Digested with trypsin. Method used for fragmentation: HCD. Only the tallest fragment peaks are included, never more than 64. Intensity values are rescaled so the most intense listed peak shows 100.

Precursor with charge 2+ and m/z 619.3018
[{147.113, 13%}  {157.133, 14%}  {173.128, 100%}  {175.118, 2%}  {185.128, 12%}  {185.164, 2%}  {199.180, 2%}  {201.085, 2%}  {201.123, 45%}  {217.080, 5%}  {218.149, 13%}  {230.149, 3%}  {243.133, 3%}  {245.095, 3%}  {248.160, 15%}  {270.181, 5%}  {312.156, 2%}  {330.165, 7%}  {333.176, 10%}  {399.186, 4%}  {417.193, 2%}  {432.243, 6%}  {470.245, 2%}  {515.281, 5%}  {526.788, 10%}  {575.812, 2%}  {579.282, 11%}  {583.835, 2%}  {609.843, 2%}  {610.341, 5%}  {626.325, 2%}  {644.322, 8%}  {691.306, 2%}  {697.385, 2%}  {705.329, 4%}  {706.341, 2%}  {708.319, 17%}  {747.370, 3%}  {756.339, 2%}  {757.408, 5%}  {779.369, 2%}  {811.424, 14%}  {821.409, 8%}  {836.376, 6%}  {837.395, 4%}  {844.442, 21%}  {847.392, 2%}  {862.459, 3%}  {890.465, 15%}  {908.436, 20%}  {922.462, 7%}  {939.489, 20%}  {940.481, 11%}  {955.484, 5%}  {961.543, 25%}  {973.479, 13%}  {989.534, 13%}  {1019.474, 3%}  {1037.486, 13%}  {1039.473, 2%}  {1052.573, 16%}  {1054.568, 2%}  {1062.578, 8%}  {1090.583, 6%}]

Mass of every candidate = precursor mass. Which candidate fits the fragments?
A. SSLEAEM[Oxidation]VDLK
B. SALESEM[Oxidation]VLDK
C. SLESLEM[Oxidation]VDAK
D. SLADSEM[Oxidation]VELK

C, namely SLESLEM[Oxidation]VDAK.

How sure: 99%
Fragment matches:
m/z 147.113: y1
m/z 173.128: a2
m/z 201.123: b2
m/z 217.080: internal ES
m/z 218.149: y2
m/z 243.133: internal LE
m/z 312.156: b3-H2O
m/z 330.165: b3
m/z 333.176: y3
m/z 399.186: b4-H2O
m/z 417.193: b4
m/z 432.243: y4
m/z 515.281: y5-CH4SO
m/z 579.282: y5
m/z 644.322: y6-CH4SO
m/z 708.319: y6
m/z 757.408: y7-CH4SO
m/z 821.409: y7
m/z 844.442: y8-CH4SO
m/z 908.436: y8
m/z 973.479: y9-CH4SO
m/z 1019.474: y9-H2O
m/z 1037.486: y9